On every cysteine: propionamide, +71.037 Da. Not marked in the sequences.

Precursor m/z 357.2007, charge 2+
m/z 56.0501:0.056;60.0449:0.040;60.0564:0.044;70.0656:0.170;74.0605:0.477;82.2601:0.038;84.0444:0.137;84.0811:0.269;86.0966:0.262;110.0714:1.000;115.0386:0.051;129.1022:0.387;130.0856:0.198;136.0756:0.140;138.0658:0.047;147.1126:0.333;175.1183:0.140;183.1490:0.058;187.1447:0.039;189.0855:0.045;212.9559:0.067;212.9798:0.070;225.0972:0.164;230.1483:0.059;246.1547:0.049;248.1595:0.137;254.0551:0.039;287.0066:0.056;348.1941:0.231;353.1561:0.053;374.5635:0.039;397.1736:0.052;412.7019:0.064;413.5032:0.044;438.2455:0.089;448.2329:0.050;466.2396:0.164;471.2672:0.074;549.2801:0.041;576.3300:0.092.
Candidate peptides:
* HSAGLTK [high, 99%]
Theoretical neutral mass: 712.3868 Da; Mass error: +0.1 ppm; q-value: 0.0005
Peak labels:
imm. H 110.0714
imm. T 74.0605
y1-18 129.1022
y1 147.1126
imm. K-17 84.0811
imm. L/I 86.0966
parent-18(2+) 348.1941
y1-17 130.0856
b2 225.0972
b5 466.2396
y2 248.1595
y6 576.3300
a5 438.2455
y2-18 230.1483
b4 353.1561
b5-18 448.2329
b6-18 549.2801
imm. S 60.0449

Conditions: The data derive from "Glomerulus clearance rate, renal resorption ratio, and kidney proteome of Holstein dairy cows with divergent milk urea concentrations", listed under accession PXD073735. Source organism: Bos taurus. Recorded for this sample: strain: German Holstein; material: kidney cortex and medulla; medium: total mixed ration, 15% crude protein. Proteins were digested with trypsin. Source instrument: Q Exactive HF.